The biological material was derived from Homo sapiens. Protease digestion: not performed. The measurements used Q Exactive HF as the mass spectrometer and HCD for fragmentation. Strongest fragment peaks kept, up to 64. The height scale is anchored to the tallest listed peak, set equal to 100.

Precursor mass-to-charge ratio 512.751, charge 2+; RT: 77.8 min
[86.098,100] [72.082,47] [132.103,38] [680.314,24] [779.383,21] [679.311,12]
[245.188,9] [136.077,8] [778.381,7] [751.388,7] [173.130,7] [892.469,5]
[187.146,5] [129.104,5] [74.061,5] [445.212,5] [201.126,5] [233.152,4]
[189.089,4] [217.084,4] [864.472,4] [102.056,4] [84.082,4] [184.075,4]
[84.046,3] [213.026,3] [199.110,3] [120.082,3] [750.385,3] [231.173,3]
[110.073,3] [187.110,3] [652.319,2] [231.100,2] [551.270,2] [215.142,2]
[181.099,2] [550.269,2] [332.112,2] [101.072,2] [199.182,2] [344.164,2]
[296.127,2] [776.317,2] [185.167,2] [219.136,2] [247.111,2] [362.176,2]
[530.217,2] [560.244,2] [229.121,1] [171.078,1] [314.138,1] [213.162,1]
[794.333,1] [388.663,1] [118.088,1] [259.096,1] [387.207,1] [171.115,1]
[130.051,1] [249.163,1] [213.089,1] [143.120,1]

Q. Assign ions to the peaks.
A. y1 at 132.103 | y2 at 231.173 | b2 at 217.084 | b3 at 332.112 | b5 at 530.217 | b7 at 794.333 | y2-H2O at 213.162 | b7-H2O at 776.317 | a2 at 189.089 | internal PT-CO at 171.115 | internal TV-CO at 173.130 | internal PT-H2O at 181.099 | internal PT at 199.110 | internal TV at 201.126 | internal DP at 213.089 | internal DPT-H2O at 296.127 | internal DPT at 314.138 | internal PTY-H2O at 344.164 | internal PTY at 362.176 | immonium V at 72.082 | immonium T at 74.061 | immonium E-H2O at 84.046 | immonium L/I at 86.098 | immonium E at 102.056 | immonium Y at 136.077

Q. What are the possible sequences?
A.
1. SEDPTYTVL | 99%